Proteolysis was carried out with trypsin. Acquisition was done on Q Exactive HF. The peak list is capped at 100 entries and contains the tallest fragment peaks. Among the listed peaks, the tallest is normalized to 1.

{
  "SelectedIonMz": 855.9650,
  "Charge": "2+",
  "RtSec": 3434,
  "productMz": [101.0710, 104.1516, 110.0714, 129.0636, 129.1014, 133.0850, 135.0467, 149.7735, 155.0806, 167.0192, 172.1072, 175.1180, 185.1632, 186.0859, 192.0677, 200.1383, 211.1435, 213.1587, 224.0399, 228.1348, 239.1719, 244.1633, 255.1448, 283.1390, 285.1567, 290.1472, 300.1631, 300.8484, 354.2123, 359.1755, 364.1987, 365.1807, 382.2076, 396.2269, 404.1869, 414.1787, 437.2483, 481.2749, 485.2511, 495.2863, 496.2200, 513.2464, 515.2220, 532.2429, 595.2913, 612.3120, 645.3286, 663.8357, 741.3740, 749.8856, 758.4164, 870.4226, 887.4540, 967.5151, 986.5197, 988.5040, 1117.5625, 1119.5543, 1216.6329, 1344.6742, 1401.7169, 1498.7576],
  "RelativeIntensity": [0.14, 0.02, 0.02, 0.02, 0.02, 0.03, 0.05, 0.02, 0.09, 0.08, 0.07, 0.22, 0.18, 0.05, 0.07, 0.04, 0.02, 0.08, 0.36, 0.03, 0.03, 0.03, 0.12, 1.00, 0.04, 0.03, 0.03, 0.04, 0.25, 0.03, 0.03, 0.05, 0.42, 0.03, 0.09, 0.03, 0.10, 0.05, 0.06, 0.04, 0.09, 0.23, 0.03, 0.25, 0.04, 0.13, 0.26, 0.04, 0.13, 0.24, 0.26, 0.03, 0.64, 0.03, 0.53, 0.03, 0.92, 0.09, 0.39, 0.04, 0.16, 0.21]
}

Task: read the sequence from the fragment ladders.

A neutral mass of 1709.915 Da follows from the precursor at m/z 855.9650 with charge 2+.

The y series is read from the C-terminus and starts from water plus a proton (19.018):
y1 175.1180: +156.1002 = R
y2 290.1472: +115.0292 = D
y3 404.1869: +114.0397 = N
y4 532.2429: +128.0560 = Q
y5 645.3286: +113.0857 = L/I
y6 758.4164: +113.0878 = L/I
y7 887.4540: +129.0376 = E
y8 986.5197: +99.0657 = V
y9 1117.5625: +131.0428 = M
y10 1216.6329: +99.0704 = V
y11 1344.6742: +128.0413 = Q
y13 1498.7576: +154.0834 = perhaps G + P (order unknown)
What remains between the final y ion and the whole peptide (MH+)? 212.17 = perhaps L/I + V (order unknown)

b ions in order from the N-terminus, measured from a proton (1.007):
b2 213.1587: +212.1514 = perhaps L/I + V (order unknown)
b? 495.2863: +282.1276 = a gap, left open

Putting the steps together: (212.1514 Da)(154.0834 Da)QVMVELLQNDR. This is not a full sequence. I and L are not distinguished.

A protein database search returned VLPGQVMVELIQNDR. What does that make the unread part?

The gap of 212.1514 is VL, calculated 212.152.
The gap of 154.0834 is PG, calculated 154.074.
Total: 1709.913 Da calculated, 1709.915 Da from the precursor.

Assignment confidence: 99%
Peaks accounted for: [(101.0710, "immonium Q"), (155.0806, "internal PG"), (175.1180, "y1"), (185.1632, "a2"), (186.0859, "internal GQ"), (200.1383, "internal QV-28"), (211.1435, "internal LP"), (213.1587, "b2"), (228.1348, "internal QV"), (283.1390, "internal PGQ"), (285.1567, "internal GQV"), (290.1472, "y2"), (359.1755, "internal QVM"), (382.2076, "internal PGQV"), (404.1869, "y3"), (485.2511, "y8-17^2"), (495.2863, "b5"), (513.2464, "internal PGQVM"), (515.2220, "y4-17"), (532.2429, "y4"), (612.3120, "internal PGQVMV"), (645.3286, "y5"), (663.8357, "y11-18^2"), (741.3740, "y13-17^2"), (749.8856, "y13^2"), (758.4164, "y6"), (870.4226, "y7-17"), (887.4540, "y7"), (986.5197, "y8"), (1117.5625, "y9"), (1216.6329, "y10"), (1344.6742, "y11"), (1401.7169, "y12"), (1498.7576, "y13")]